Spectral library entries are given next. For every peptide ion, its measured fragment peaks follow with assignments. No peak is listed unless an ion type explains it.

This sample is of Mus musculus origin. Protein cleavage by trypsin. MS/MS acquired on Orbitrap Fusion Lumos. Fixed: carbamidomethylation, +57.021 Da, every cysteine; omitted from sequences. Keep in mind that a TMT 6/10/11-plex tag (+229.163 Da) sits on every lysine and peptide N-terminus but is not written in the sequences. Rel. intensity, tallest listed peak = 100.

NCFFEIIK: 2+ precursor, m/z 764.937
120.081 14 imm F
133.043 5 imm C(cam)
230.171 100 cleaved tag
277.119 4 internal FE
280.112 3 internal CF-CO
308.107 3 internal CF
316.219 7 a1
344.214 18 b1
376.277 52 y1
424.187 3 internal FFE
476.250 16 a2
489.361 30 y2
504.245 19 b2
584.219 3 internal CFFE
593.328 3 y7++
602.445 16 y3
623.319 12 a3
651.314 16 b3
731.488 9 y4
770.387 12 a4
798.382 16 b4
878.555 7 y5
899.430 13 a5
910.398 4 b5-NH3
927.425 43 b5
1012.515 5 a6
1040.508 14 b6
1153.594 3 b7
Est. probability: 99%

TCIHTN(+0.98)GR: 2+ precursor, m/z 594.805
158.093 13 y1-NH3
175.119 23 y1
215.114 8 y2-NH3
230.170 76 cleaved tag
232.141 100 y2
303.223 5 a1
331.217 7 b1
354.140 4 internal HTN(+0.98)
448.215 5 y4
463.254 6 a2
470.231 4 b6-H2O++
479.238 4 b6++
491.249 28 b2
576.338 25 a3
585.273 7 y5
604.333 27 b3
713.398 4 a4
741.391 11 b4
957.466 13 b6
Est. probability: 99%

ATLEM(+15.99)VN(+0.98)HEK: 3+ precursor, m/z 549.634
225.099 17 internal N(+0.98)H-CO
230.171 53 cleaved tag
253.094 4 internal N(+0.98)H
267.109 6 internal HE
273.213 5 a1
277.086 5 internal EM(+15.99)
301.208 13 b1
321.693 33 y3++
370.201 15 y4-H2O++
370.693 3 y4-NH3++
374.261 3 a2
376.277 59 y1
379.207 10 y4++
384.245 3 b2-H2O
402.256 32 b2
419.736 4 y5-H2O++
487.309 10 y2-H2O
487.346 10 a3
497.330 4 b3-H2O
505.320 94 y2
515.340 49 b3
616.388 13 a4
642.379 42 y3
644.383 100 b4
727.421 36 b5-CH4SO
739.395 7 y4-H2O
740.378 3 y4-NH3
757.406 26 y4
791.419 15 b5
826.489 8 b6-CH4SO
856.474 4 y5
939.507 5 y6-CH4SO
941.513 19 b7-CH4SO
Est. probability: 99%

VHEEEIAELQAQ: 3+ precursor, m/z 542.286
147.077 39 y1
200.103 3 y2-H2O
201.087 8 y2-NH3
218.114 11 y2
230.170 12 cleaved tag
296.161 3 internal EIA-H2O
298.174 12 b3++
314.170 4 internal EIA
329.239 8 b1
362.695 26 b4++
418.211 11 b5-H2O++
427.216 100 b5++
466.298 12 b2
474.754 6 b6-H2O++
483.759 38 b6++
519.277 19 b7++
595.340 5 b3
724.382 10 b4
853.425 36 b5
938.515 5 a6
966.506 8 b6
1037.546 10 b7
1166.587 8 b8
Est. probability: 99%